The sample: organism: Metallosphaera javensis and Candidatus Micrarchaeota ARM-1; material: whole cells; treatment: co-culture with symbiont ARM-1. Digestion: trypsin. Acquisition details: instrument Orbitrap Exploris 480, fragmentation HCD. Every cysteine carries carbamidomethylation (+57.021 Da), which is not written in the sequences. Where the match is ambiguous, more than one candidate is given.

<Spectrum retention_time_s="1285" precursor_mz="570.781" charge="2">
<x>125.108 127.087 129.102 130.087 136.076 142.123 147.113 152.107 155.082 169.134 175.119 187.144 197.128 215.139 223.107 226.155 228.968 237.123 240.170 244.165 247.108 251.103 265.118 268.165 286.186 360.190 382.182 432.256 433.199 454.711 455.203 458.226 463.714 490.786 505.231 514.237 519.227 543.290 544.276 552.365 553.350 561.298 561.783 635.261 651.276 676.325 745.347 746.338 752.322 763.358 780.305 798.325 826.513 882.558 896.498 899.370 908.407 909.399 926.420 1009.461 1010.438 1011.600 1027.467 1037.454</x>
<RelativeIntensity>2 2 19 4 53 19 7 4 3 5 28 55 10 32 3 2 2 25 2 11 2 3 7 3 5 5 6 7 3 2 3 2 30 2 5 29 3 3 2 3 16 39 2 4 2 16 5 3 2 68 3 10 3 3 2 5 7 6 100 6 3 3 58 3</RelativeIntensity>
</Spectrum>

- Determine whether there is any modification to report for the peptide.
  Negative.

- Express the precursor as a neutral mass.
  1139.547 Da, from (m/z − 1.00728) × 2.

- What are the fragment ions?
  147.113 (y1); 432.256 (y3); 561.298 (y4); 676.325 (y5); 763.358 (y6); 382.182 (y6++); 926.420 (y7); 463.714 (y7++); 1027.467 (y8); 514.237 (y8++); 215.139 (b2); 129.102 (y1-H2O); 130.087 (y1-NH3); 543.290 (y4-H2O); 544.276 (y4-NH3); 745.347 (y6-H2O); 746.338 (y6-NH3); 908.407 (y7-H2O); 909.399 (y7-NH3); 454.711 (y7-H2O++); 455.203 (y7-NH3++); 1009.461 (y8-H2O); 1010.438 (y8-NH3); 505.231 (y8-H2O++); 197.128 (b2-H2O); 360.190 (b3-H2O); 187.144 (a2); 223.107 (internal-YS-CO); 237.123 (internal-TY-CO); 247.108 (internal-TY-H2O); 251.103 (internal-YS); 265.118 (internal-TY); 136.076 (immonium Y)

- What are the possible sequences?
  ITYSDEREK
Confidence: confident, 99%
Also possible: none close

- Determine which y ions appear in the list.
  y1, y3, y4, y5, y6, y7 and y8.